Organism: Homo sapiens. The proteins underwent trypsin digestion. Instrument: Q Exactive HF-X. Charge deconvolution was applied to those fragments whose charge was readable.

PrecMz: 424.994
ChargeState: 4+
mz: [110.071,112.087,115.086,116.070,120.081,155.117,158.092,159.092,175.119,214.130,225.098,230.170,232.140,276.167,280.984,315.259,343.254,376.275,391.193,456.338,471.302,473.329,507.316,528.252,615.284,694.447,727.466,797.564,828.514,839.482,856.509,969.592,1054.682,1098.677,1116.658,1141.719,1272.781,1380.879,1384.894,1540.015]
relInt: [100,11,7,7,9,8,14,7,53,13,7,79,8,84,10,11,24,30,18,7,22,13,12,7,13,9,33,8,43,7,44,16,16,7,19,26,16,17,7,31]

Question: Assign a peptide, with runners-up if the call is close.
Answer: [+229.1629]-LIDREIISHDTR (0.99)

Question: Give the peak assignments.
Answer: 110.07 immonium H, 276.17 y2, 230.17 cleaved tag, 175.12 y1, 856.51 b5, 828.51 a5, 727.47 b4, 343.25 b1, 391.19 y3, 969.59 b6, 158.09 y1-NH3, 615.28 y5, 315.26 a1, 112.09 immonium R-NH3, 839.48 b5-NH3, 528.25 y4, 225.10 SH internal, 456.34 b2

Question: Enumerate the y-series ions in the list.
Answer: y1, y2, y3, y4 and y5.

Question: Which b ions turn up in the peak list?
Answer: b1, b2, b4, b5 and b6.